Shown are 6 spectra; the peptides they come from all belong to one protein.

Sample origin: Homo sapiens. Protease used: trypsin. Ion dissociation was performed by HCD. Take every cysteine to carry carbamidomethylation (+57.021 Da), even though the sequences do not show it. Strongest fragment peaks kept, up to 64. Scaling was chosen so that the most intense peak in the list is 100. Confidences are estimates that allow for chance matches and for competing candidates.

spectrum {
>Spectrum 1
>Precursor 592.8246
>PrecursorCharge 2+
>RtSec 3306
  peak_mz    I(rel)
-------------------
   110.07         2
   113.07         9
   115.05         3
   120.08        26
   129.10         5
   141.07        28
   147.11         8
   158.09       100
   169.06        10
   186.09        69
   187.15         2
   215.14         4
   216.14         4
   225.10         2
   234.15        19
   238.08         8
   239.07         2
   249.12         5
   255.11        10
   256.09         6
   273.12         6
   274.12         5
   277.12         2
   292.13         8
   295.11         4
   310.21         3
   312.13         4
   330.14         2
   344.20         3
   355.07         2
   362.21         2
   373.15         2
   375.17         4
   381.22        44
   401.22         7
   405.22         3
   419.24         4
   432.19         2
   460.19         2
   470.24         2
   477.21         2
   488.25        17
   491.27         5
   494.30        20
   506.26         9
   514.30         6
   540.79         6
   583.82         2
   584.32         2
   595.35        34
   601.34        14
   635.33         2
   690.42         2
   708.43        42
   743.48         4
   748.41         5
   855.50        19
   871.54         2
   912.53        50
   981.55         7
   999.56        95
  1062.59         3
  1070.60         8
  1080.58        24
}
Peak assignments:
- y1, 147.11
- y2, 234.15
- y3, 381.22
- y4, 494.30
- y5, 595.35
- y6, 708.43
- y7, 855.50
- y8, 912.53
- y9, 999.56
- y10, 1070.60
- b2, 186.09
- b3, 273.12
- b4, 330.14
- b5, 477.21
- y1-H2O, 129.10
- y2-H2O, 216.14
- y6-H2O, 690.42
- y9-H2O, 981.55
- y9-H2O(2+), 491.27
- b2-NH3, 169.06
- b3-H2O, 255.11
- b3-NH3, 256.09
- b4-H2O, 312.13
- b5-NH3, 460.19
- a2, 158.09
- prec-H2O(2+), 583.82
- internal LT-CO, 187.15
- internal LT, 215.14
- internal SGF-H2O, 274.12
- internal SGF, 292.13
- internal FLT-H2O, 344.20
- internal FLT, 362.21
- internal SGFL, 405.22
- internal GFLT, 419.24
- Imm-F, 120.08
- prec-H2O(2+) 13C, 584.32
Putative peptide: NASGFLTIFSK, near certain, 99%

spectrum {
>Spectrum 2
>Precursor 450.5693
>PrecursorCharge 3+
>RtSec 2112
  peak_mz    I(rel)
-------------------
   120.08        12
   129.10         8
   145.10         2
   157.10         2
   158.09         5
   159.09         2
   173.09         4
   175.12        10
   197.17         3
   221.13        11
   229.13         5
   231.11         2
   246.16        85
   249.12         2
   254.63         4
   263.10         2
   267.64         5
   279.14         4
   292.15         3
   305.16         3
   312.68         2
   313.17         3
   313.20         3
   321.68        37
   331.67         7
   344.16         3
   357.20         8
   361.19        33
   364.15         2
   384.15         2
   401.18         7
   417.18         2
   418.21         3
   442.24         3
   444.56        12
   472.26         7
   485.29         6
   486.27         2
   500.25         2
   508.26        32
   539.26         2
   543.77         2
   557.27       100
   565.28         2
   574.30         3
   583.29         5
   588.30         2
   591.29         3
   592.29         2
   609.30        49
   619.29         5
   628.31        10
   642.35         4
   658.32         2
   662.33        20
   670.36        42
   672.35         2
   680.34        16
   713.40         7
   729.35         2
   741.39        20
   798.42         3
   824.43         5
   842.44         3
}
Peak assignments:
- y1, 175.12
- y2, 246.16
- y3, 361.19
- y4, 508.26
- y4(2+), 254.63
- y5, 609.30
- y5(2+), 305.16
- y6, 680.34
- b2, 157.10
- b3, 313.20
- b4, 442.24
- b5, 557.27
- b5(2+), 279.14
- b6, 670.36
- b7, 741.39
- b8, 842.44
- b11(2+), 588.30
- y1-NH3, 158.09
- y2-NH3, 229.13
- y3-NH3, 344.16
- y5-H2O, 591.29
- y6-H2O, 662.33
- y6-H2O(2+), 331.67
- b5-H2O, 539.26
- b8-H2O, 824.43
- b10-H2O(2+), 543.77
- a2, 129.10
- a7, 713.40
- prec-H2O(3+), 444.56
- internal AT-CO, 145.10
- internal AT, 173.09
- internal TF-CO, 221.13
- internal TF-H2O, 231.11
- internal TF, 249.12
- internal FD, 263.10
- internal TFD, 364.15
- internal RED, 401.18
- internal VRED, 500.25
- Imm-F, 120.08
Putative peptide: GVREDIATFDAR, near certain, 99%

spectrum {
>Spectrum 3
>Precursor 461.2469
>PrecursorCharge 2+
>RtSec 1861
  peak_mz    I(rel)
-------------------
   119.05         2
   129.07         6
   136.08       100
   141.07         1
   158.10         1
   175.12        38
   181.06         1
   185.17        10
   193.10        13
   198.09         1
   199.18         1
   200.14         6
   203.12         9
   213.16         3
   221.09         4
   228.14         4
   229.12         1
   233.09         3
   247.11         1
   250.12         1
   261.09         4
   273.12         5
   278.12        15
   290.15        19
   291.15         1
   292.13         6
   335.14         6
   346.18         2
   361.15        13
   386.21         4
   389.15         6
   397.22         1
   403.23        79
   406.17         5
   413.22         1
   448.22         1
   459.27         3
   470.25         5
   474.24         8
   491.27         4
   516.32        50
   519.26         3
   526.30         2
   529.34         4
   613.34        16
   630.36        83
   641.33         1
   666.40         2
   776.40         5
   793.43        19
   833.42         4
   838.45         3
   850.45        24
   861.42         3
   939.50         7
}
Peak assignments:
- y1, 175.12
- y2, 290.15
- y3, 403.23
- y4, 516.32
- y5, 630.36
- y6, 793.43
- y6(2+), 397.22
- y7, 850.45
- b2, 129.07
- b3, 292.13
- b4, 406.17
- b5, 519.26
- y2-NH3, 273.12
- y3-NH3, 386.21
- y5-NH3, 613.34
- y6-NH3, 776.40
- y7-NH3, 833.42
- b4-NH3, 389.15
- a5, 491.27
- internal GY-CO, 193.10
- internal NI-CO, 200.14
- internal GY, 221.09
- internal NI, 228.14
- internal ID, 229.12
- internal YN-CO, 250.12
- internal YN, 278.12
- internal GYN, 335.14
- internal GYNI, 448.22
- Imm-Y, 136.08
Putative peptide: AGYNIIDR, near certain, 99%

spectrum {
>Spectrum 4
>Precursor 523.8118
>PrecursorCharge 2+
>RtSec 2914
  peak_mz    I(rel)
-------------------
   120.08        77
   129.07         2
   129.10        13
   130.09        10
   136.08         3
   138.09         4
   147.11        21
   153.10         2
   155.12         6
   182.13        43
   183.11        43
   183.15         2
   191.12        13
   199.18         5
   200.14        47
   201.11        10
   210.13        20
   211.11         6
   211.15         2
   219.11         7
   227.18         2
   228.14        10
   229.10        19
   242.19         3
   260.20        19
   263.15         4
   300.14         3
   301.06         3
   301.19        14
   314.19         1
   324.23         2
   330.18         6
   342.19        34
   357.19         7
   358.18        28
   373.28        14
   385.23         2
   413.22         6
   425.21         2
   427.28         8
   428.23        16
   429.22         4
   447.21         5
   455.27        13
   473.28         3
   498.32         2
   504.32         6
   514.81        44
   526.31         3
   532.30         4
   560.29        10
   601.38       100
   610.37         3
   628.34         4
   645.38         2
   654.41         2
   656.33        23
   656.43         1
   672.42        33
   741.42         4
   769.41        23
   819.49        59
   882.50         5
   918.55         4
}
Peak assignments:
- y1, 147.11
- y2, 260.20
- y3, 373.28
- y4, 504.32
- y5, 601.38
- y5(2+), 301.19
- y6, 672.42
- y7, 819.49
- y8, 918.55
- b2, 228.14
- y1-H2O, 129.10
- y1-NH3, 130.09
- y2-H2O, 242.19
- b2-H2O, 210.13
- b2-NH3, 211.11
- b3-H2O, 357.19
- b3-NH3, 358.18
- b4-H2O, 428.23
- b4-NH3, 429.22
- b6-H2O, 656.33
- b7-H2O, 769.41
- b8-H2O, 882.50
- a2, 200.14
- prec-H2O(2+), 514.81
- internal FA-CO, 191.12
- internal LL-CO, 199.18
- internal PM-CO, 201.11
- internal FA, 219.11
- internal LL, 227.18
- internal PM, 229.10
- internal APM, 300.14
- internal PML, 342.19
- internal APML, 413.22
- internal FAPM, 447.21
- internal PMLL, 455.27
- Imm-F, 120.08
Putative peptide: QVFAPMLLK, near certain, 99%

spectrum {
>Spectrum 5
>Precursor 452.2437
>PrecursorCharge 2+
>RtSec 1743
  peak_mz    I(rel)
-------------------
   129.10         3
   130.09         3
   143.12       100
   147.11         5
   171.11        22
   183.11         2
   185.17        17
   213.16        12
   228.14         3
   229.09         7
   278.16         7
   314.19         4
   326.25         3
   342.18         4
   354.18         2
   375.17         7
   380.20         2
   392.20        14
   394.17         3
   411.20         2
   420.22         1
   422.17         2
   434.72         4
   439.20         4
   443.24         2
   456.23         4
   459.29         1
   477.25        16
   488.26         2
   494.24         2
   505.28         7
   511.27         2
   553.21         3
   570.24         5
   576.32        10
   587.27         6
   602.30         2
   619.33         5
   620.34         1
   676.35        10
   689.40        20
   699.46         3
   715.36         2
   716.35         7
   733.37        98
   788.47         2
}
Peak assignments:
- y1, 147.11
- y2, 278.16
- y3, 392.20
- y4, 505.28
- y5, 619.33
- y6, 676.35
- y7, 733.37
- b2, 171.11
- b3, 228.14
- y1-H2O, 129.10
- y1-NH3, 130.09
- y3-NH3, 375.17
- y4-NH3, 488.26
- y5-NH3, 602.30
- y7-NH3, 716.35
- a2, 143.12
- prec-H2O(2+), 443.24
- internal GGN, 229.09
- internal NLN, 342.18
Putative peptide: GLGGNLNMK, near certain, 99%

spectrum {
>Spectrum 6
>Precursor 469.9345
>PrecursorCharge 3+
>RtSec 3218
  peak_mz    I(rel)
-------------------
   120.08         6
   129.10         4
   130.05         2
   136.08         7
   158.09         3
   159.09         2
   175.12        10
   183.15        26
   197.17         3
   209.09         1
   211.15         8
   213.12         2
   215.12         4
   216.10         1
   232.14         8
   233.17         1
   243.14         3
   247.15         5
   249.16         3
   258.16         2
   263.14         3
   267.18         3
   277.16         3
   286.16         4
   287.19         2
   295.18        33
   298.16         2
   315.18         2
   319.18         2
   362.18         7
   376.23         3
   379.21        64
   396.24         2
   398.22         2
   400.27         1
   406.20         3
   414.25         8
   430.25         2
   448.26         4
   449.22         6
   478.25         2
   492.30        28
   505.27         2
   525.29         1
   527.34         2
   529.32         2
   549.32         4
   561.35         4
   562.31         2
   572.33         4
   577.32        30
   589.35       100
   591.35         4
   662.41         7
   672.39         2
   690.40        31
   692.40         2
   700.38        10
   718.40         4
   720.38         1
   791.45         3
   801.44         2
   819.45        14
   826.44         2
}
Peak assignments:
- y1, 175.12
- y2, 232.14
- y3, 379.21
- y4, 492.30
- y5, 589.35
- y5(2+), 295.18
- y6, 718.40
- b2, 315.18
- b2(2+), 158.09
- b3, 414.25
- b4, 577.32
- b5, 690.40
- b6, 819.45
- y2-NH3, 215.12
- y3-NH3, 362.18
- y5-NH3, 572.33
- y6-H2O, 700.38
- b2-NH3, 298.16
- b3-H2O, 396.24
- b5-H2O, 672.39
- b6-H2O, 801.44
- a2, 287.19
- a4, 549.32
- a5, 662.41
- a6, 791.45
- internal PI-CO, 183.15
- internal PI, 211.15
- internal LE, 243.14
- internal YL-CO, 249.16
- internal WV-CO, 258.16
- internal VY, 263.14
- internal YL, 277.16
- internal WV, 286.16
- internal VYL, 376.23
- internal YLE, 406.20
- internal WVY, 449.22
- internal VYLE, 505.27
- internal WVYL, 562.31
- Imm-F, 120.08
- Imm-Y, 136.08
- Imm-W, 159.09
Putative peptide: KWVYLEPIFGR, near certain, 99%

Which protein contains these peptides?
Cytoplasmic dynein 2 heavy chain 1 (DYNC2H1, Q8NCM8).